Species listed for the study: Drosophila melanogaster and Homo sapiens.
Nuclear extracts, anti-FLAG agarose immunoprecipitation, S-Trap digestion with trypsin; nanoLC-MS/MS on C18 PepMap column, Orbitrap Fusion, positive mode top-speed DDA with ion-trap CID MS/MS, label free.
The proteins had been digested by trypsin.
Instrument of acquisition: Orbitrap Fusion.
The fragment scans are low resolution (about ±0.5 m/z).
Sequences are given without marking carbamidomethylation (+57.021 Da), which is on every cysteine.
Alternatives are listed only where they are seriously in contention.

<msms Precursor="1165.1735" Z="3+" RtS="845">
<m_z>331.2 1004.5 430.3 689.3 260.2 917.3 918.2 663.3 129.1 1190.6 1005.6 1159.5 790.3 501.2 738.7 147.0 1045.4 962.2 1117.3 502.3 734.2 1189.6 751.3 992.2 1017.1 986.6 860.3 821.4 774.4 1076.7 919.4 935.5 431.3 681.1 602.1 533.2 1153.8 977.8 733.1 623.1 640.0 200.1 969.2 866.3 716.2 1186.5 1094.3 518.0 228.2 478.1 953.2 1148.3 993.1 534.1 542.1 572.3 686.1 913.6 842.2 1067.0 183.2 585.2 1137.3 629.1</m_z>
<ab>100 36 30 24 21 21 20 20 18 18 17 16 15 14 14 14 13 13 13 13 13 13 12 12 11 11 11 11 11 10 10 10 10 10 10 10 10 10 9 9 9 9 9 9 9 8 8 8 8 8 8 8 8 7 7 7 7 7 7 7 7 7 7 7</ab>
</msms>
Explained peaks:
y1	147.0
y2	260.2
y3	331.2
y4	430.3
y5	501.2
y7	689.3
y9	860.3
y10	917.3
y11	1004.5
y13	1189.6
b7	751.3
b21 2+	913.6
y1-H2O	129.1
b5-H2O	533.2
b6-NH3	663.3
b7-NH3	734.2
b8-H2O	790.3
a2	200.1
y4 isotope	431.3
y11 isotope	1005.6
Peptide: QVGEHEAGGSGDGGGTNSGGNYNDSNASGGNSTAVAIK, probability 90%
Theoretical neutral mass: 3492.5010 Da
Share of listed intensity explained: 49%
Backbone bonds with an ion: 12 of 37
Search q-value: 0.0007
Protein: Activator protein 4 (crp, Q9V406)
Residues: 164-201
Taxon: Drosophila melanogaster
Residues whose order the peaks leave open: Q1-A7, G8-N21, Y22-S25, N26-A27, G30-N31, S32-T33